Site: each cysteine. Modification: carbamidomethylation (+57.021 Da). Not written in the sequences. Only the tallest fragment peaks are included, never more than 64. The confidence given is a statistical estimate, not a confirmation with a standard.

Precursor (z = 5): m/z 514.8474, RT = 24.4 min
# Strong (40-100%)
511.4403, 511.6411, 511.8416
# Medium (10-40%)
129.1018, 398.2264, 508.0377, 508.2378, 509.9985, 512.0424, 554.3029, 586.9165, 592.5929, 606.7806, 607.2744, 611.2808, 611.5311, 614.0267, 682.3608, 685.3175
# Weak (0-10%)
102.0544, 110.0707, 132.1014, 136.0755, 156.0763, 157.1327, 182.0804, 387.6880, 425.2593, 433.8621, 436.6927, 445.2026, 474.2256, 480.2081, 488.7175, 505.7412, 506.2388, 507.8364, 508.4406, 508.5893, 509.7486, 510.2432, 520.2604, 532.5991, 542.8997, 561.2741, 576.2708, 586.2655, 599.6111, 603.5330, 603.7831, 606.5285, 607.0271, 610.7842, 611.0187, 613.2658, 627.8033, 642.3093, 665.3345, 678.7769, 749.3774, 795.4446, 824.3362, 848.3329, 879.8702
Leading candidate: KTDRGTDDSPKDSQEDLQERHL
P(correct): 0.99
Modified residues: none | Mass error: +0.1 ppm | Matched intensity: 54% | Bond coverage: 11 of 21 | Residues the ladder does not order: K1-D7, P10-K11, S13-Q14, E15-D16, R20-H21
Ions assigned: 511.6411 -> parent-17^5+ iso1, 511.4403 -> parent-17^5+, 511.8416 -> parent-17^5+ iso2, 554.3029 -> y4, 682.3608 -> y5, 685.3175 -> y11^2+, 592.5929 -> b16^3+, 398.2264 -> y6^2+, 512.0424 -> parent-17^5+ iso3, 561.2741 -> y14^3+, 436.6927 -> b8-17^2+, 110.0707 -> imm. H, 488.7175 -> b9^2+, 102.0544 -> imm. E, 132.1014 -> y1, 599.6111 -> y15^3+, 520.2604 -> y8^2+, 627.8033 -> y10^2+, 665.3345 -> y5-17, 480.2081 -> b9-17^2+, 445.2026 -> b8^2+, 387.6880 -> b7^2+, 795.4446 -> y6, 425.2593 -> y3, 879.8702 -> b16-17^2+

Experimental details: Species sampled: Homo sapiens. Fragmentation was carried out by HCD.